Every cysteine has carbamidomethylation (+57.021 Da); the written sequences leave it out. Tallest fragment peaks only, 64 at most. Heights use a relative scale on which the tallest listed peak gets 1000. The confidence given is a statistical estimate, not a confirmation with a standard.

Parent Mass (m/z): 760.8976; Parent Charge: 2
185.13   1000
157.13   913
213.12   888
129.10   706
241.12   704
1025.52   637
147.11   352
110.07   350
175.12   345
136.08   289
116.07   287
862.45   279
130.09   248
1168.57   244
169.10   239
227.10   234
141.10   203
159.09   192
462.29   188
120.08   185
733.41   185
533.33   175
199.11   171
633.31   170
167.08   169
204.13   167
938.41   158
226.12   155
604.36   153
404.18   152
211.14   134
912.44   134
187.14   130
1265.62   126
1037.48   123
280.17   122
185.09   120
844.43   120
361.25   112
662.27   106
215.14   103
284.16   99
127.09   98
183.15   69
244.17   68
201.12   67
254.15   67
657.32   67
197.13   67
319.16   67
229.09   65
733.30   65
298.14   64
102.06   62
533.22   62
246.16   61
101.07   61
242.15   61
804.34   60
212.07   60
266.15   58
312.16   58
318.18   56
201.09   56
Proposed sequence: ALAPE(+14.02)YEEAATTLK [90%]
Calculated mass: 1519.7770 Da
Error: +2.4 ppm
Intensity explained: 49%
Bond coverage: 11 of 13
From protein: Protein disulfide-isomerase (NCU09223, Q7S399)
Location: 55-68
Species: Neurospora crassa
Neutral mass: 1519.781 Da
Fragment assignments: 102.06 = E immonium, 129.10 = y1-H2O, 130.09 = y1-NH3, 136.08 = Y immonium, 147.11 = y1, 157.13 = a2, 185.13 = b2, 312.16 = internal APE(+14.02), 361.25 = y3, 404.18 = internal PE(+14.02)Y, 462.29 = y4, 533.22 = internal PE(+14.02)YE, 533.33 = y5, 604.36 = y6, 633.31 = y11^2, 662.27 = internal PE(+14.02)YEE, 733.41 = y7, 844.43 = y8-H2O, 862.45 = y8, 1025.52 = y9, 1168.57 = y10, 1265.62 = y11

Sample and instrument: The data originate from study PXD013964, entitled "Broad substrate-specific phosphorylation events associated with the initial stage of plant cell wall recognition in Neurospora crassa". The sample analysed here came from Neurospora crassa. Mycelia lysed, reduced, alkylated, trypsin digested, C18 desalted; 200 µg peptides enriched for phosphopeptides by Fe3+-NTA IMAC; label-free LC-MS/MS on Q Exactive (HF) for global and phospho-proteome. Sample details: strain: FGSC 2489; genotype: wild type; medium: Vogel's salts, pre-grown on 2% sucrose; treatment: D-galacturonic acid + L-rhamnose; dose: 1 mM each; time: 2 minute. Proteins were cut into peptides with trypsin.